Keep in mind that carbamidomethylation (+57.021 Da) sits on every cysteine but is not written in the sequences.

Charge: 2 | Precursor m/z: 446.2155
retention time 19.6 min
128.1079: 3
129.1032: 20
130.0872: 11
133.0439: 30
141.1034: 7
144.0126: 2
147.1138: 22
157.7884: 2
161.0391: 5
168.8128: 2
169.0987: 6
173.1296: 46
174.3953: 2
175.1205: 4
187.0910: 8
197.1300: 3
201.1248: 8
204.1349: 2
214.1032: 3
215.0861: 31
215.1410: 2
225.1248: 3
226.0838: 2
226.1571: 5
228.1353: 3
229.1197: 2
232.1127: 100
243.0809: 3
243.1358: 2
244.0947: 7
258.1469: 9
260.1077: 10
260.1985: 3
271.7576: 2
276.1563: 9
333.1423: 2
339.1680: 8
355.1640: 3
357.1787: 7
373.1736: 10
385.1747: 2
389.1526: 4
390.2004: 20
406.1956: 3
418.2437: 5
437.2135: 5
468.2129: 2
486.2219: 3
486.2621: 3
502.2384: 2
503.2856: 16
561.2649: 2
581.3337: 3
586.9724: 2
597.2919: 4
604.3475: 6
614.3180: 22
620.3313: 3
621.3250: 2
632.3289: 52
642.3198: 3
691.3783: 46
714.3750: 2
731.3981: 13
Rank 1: CVELNEK - 99%
Chemical formula: C36H62N10O14S
Monoisotopic mass: 890.4168 Da
Matched intensity: 65%
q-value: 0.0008
Protein match: Small ribosomal subunit protein mS26 (LOC113502144, A0A7E5WF71)
Species: Trichoplusia ni
Precursor neutral mass: 890.416 Da
Identified fragments:
mz,ion
129.1032,y(1)-18
130.0872,y(1)-17
133.0439,a(1)
147.1138,y(1)
201.1248,int(VE-28)
215.1410,int(EL-28)
225.1248,int(EL-18)
226.0838,int(NE-18)
228.1353,int(LN)
229.1197,int(VE)
232.1127,a(2)
243.1358,int(EL)
244.0947,int(NE)
258.1469,y(2)-18
260.1077,b(2)
276.1563,y(2)
339.1680,int(ELN-18)
357.1787,int(ELN)
373.1736,y(3)-17
389.1526,b(3)
390.2004,y(3)
437.2135,precursor-18^2
486.2219,int(ELNE)
486.2621,y(4)-17
502.2384,b(4)
503.2856,y(4)
614.3180,y(5)-18
632.3289,y(5)
714.3750,y(6)-17
731.3981,y(6)

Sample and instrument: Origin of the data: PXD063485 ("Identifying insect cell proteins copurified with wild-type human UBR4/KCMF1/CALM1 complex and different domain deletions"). Sample: Trichoplusia ni. Sample details: strain: High Five cells; material: purified recombinant human UBR4/KCMF1/CALM1 complex with copurified insect proteins; extract: HisTrap affinity and size-exclusion purification. Protease: trypsin. Instrument: Orbitrap Exploris 480 (fragmentation by HCD).